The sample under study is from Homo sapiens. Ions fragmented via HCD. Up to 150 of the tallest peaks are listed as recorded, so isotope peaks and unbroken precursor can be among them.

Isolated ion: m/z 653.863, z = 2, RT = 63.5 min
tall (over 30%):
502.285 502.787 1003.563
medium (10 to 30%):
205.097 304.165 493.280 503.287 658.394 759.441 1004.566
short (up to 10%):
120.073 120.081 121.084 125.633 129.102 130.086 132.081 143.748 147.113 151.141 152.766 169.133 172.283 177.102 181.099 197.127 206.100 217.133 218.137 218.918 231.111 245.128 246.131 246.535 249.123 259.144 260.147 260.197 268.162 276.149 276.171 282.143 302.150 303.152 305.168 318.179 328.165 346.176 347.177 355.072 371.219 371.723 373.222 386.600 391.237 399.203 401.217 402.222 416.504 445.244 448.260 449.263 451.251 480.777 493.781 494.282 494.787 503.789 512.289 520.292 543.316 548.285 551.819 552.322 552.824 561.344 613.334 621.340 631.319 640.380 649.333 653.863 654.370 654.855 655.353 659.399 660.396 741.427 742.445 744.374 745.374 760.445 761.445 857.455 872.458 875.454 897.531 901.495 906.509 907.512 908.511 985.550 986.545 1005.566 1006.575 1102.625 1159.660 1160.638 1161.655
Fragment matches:
imm F: 120.081
imm F isotope: 121.084
y1-H2O: 129.102
y1-NH3: 130.086
y1: 147.113
VP-CO internal: 169.133
a2: 177.102
VP internal: 197.127
b2: 205.097
b2 isotope: 206.100
PF-CO internal: 217.133
PF-CO internal isotope: 218.137
FT-H2O internal: 231.111
PF internal: 245.128
PF internal isotope: 246.131
FT internal: 249.123
y2: 260.197
a3: 276.171
IGM internal: 302.150
IGM internal isotope: 303.152
b3: 304.165
b3 isotope: 305.168
PFT-H2O internal: 328.165
PFT internal: 346.176
PFT internal isotope: 347.177
y7-H2O²⁺: 371.219
y7-H2O²⁺ isotope: 371.723
a4: 373.222
y3: 391.237
PIGM internal: 399.203
b4: 401.217
b4 isotope: 402.222
y8-NH3²⁺: 445.244
y4: 448.260
y4 isotope: 449.263
y9-H2O²⁺: 493.280
y9-H2O²⁺ isotope: 493.781
y9-H2O²⁺ 2nd isotope: 494.282
y9-H2O²⁺ 3rd isotope: 494.787
y9²⁺: 502.285
y9²⁺ isotope: 502.787
y9²⁺ 2nd isotope: 503.287
y9²⁺ 3rd isotope: 503.789
PIGML internal: 512.289
a5: 520.292
b5: 548.285
y10²⁺: 551.819
y10²⁺ isotope: 552.322
y10²⁺ 2nd isotope: 552.824
y5: 561.344
PFTPIG internal: 613.334
a6: 621.340
b6-H2O: 631.319
b6: 649.333
p²⁺: 653.863
p²⁺ isotope: 654.370
y6: 658.394
y6 isotope: 659.399
y7-H2O: 741.427
y7: 759.441
y7 isotope: 760.445
y7 2nd isotope: 761.445
y8: 906.509
y8 isotope: 907.512
y8 2nd isotope: 908.511
y9-H2O: 985.550
y9-H2O isotope: 986.545
y9: 1003.563
y9 isotope: 1004.566
y9 2nd isotope: 1005.566
y9 3rd isotope: 1006.575
y10: 1102.625
y11: 1159.660
Best match: FGVPFTPIGMLK
Probability correct: 99%
Mods: none | Elemental formula: C64H99N13O14S | Calculated monoisotopic mass: 1305.7155 Da | Intensity explained: 96% | Cleavages seen: 11 of 11 | Order not fixed by the main ion series: none